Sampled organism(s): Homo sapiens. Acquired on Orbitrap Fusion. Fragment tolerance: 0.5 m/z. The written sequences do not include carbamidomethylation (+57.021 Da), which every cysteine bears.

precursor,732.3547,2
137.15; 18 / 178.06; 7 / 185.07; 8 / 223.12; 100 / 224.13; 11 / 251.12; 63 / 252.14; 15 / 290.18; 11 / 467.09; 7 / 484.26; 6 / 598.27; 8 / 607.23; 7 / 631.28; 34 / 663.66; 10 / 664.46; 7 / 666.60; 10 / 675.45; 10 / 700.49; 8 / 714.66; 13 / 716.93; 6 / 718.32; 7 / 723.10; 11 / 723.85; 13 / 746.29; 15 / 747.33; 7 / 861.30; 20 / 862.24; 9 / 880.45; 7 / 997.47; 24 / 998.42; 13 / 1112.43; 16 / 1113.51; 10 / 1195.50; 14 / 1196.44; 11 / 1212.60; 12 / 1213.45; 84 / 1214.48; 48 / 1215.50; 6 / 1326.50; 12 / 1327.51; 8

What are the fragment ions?
y1 +R[+10.0083] 185.07
y4 +ANN 484.26
y5 +F 631.28
y6 +D 746.29
y7 +D 861.30
y8 +K[+8.0142] 997.47
y9 +D 1112.43
y10 +T 1213.45
y10++ 607.23
y11 +I 1326.50
y11++ 663.66
b2 +HI 251.12
b6 718.32
y10-H2O 1195.50
y10-H2O++ 598.27
b6-H2O 700.49
a2 223.12
parent-H2O++ 723.10
y6 isotope 747.33
y7 isotope 862.24
y8 isotope 998.42
y9 isotope 1113.51
y10 isotope 1214.48
y11 isotope 1327.51

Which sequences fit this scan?
HITDK[+8.0142]DDFANNR[+10.0083]
Reliability: very high, 99%

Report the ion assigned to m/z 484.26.
The peak at m/z 484.26 is the ion y4, which here means the last 4 residues (ANNR), charge 1+.